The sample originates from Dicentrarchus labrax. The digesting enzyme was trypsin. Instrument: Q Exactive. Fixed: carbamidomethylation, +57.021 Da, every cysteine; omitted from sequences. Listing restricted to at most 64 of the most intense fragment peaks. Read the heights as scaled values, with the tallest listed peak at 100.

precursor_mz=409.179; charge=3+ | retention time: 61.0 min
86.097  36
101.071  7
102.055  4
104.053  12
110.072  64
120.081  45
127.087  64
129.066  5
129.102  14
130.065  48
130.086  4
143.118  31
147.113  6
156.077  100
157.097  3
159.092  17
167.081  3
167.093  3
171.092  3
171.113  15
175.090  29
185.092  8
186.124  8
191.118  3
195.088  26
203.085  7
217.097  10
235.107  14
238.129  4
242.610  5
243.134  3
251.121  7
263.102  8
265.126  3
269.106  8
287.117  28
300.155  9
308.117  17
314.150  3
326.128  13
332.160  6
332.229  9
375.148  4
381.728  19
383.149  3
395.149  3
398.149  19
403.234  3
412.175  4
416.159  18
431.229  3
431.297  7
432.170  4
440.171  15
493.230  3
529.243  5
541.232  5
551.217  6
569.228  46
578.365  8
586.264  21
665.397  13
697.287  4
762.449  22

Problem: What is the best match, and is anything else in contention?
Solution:
  HGMWGAGLEMH [high]

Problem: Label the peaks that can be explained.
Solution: 156.08 (y1+), 287.12 (y2+), 416.16 (y3+), 529.24 (y4+), 265.13 (y4++), 586.26 (y5+), 195.09 (b2+), 326.13 (b3+), 569.23 (b5+), 697.29 (b7+), 269.11 (y2-H2O+), 398.15 (y3-H2O+), 308.12 (b3-H2O+), 551.22 (b5-H2O+), 167.09 (a2+), 541.23 (a5+), 101.07 (internal GA-CO), 129.07 (internal GA), 143.12 (internal GL-CO), 171.11 (internal GL), 243.13 (internal LE), 300.16 (internal GLE), 375.15 (internal GMW), 432.17 (internal GMWG), 86.10 (imm L/I), 102.06 (imm E), 104.05 (imm M), 110.07 (imm H), 159.09 (imm W)

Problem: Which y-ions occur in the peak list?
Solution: y1, y2, y3, y4 and y5.

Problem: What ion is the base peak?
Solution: The signal at m/z 156.077 is annotated y1+: the last residue (H), charge 1+.

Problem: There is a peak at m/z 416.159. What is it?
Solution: m/z 416.159, ion y3+, the last 3 residues (EMH), charge 1+.

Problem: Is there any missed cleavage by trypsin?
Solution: No missed sites.